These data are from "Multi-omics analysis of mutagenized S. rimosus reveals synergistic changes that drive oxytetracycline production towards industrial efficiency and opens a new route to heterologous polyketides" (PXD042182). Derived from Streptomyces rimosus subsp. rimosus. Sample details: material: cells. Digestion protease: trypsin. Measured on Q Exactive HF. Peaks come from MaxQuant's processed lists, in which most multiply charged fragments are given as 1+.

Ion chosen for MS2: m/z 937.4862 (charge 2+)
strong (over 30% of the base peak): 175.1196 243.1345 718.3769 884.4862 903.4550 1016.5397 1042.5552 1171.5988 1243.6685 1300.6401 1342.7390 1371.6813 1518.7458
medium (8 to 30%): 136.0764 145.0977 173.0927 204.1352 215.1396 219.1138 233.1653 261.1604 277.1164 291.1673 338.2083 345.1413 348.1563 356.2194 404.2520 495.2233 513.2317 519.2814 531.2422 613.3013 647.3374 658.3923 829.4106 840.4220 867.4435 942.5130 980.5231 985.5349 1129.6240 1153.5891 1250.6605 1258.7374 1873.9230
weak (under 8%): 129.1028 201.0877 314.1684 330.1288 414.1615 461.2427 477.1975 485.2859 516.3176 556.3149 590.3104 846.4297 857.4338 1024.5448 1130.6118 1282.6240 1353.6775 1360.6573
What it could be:
1. ELLFAEEGTPEAALLDR: good
Modified residues: none
Calculated monoisotopic mass: 1872.9469 Da
Share of listed intensity explained: 54%
From protein: Erythronolide synthase, modules 1 and 2 (eryA4, A0ABY3YT70)
Protein positions: 602-618
Residues whose order the peaks leave open: E1-L2, P10-E11, L14-D16
Labelled peaks:
175.1196 → y(1)
516.3176 → y(4)
658.3923 → y(6)
884.4862 → y(8)
985.5349 → y(9)
1042.5552 → y(10)
1171.5988 → y(11)
1300.6401 → y(12)
1371.6813 → y(13)
1518.7458 → y(14)
243.1345 → b(2)
356.2194 → b(3)
1024.5448 → y(10)-H2O
1153.5891 → y(11)-H2O
1282.6240 → y(12)-H2O
1353.6775 → y(13)-H2O
338.2083 → b(3)-H2O
556.3149 → b(5)-H2O
215.1396 → a(2)
173.0927 → int(AE-CO)
201.0877 → int(AE)
219.1138 → int(FA)
233.1653 → int(LF-CO)
261.1604 → int(LF)
330.1288 → int(AEE)
348.1563 → int(FAE)
461.2427 → int(LFAE)
477.1975 → int(FAEE)